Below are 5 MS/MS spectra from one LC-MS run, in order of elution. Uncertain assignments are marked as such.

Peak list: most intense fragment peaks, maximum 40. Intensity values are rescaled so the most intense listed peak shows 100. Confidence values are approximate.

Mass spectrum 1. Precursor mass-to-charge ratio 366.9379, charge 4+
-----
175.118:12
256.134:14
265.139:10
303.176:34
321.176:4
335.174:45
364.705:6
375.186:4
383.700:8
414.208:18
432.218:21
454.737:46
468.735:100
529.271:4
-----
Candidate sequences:
  GEP(+15.99)GVRGPP(+15.99)GPSGP(+15.99)R	30%
  another sequence or form	70%
Marked peaks:
175.118 → y1
256.134 → y5-H2O++
265.139 → y5++
414.208 → y4-H2O
432.218 → y4
529.271 → y5

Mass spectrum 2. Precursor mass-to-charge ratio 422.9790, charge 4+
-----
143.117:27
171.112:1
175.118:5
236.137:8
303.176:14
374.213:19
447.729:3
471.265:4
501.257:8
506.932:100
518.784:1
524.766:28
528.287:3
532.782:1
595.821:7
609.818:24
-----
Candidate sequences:
  GLPGERGRP(+15.99)GAPGPAGAR	15%
  GLP(+15.99)GERGRPGAPGPAGAR	15%
  another sequence or form	70%
The fragments leave the site open.
Marked peaks, assuming the first:
143.117 → a2
171.112 → b2
175.118 → y1
236.137 → y5++
303.176 → y3
374.213 → y4
471.265 → y5
506.932 → y16+++
528.287 → y6
532.782 → b11++
609.818 → b13++

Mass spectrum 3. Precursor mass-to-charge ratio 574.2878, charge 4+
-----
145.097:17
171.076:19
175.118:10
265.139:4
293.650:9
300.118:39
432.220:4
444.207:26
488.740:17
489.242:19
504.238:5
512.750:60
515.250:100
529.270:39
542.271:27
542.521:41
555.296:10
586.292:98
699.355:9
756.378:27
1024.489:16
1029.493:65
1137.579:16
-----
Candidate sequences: unassigned

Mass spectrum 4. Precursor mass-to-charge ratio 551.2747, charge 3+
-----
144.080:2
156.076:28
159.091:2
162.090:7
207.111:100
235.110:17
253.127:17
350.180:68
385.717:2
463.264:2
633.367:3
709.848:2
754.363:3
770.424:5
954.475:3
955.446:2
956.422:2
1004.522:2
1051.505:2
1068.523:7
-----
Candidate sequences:
  SFNSLWM(+15.99)HGLLPPH	75%
  SFNSLW(+15.99)MHGLLPPH	20%
The fragments leave the site open.
Marked peaks, assuming the first:
156.076 → y1
159.091 → immonium W
207.111 → a2
253.127 → y2
350.180 → y3
385.717 → y7++
463.264 → y4
633.367 → y6
770.424 → y7

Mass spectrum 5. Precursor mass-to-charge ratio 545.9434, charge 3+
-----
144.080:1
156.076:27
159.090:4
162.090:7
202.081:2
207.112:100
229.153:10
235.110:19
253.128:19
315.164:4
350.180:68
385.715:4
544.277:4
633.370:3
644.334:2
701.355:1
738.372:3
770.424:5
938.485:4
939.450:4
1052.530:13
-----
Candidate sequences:
  SFNSLWMHGLLPPH	99%
Share of listed intensity explained: 86%; Bonds covered: 8 of 13; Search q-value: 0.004; Peptide ends: one end was not made by the enzyme; Stretches of unproven order: S1-F2, S4-L5, W6-M7, G9-L11
Marked peaks:
156.076 → y1
159.090 → immonium W
202.081 → internal NS
207.112 → a2
235.110 → b2
253.128 → y2
315.164 → internal NSL
350.180 → y3
385.715 → y7++
544.277 → y9++
633.370 → y6
644.334 → y11++
701.355 → y12++
770.424 → y7

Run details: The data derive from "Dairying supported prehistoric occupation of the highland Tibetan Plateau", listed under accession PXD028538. Sample source (organism): Homo sapiens. Recorded for this sample: extract: SP3 protein extraction, tryptic peptides. Protease for the digest: trypsin. Analysis was carried out on Q Exactive.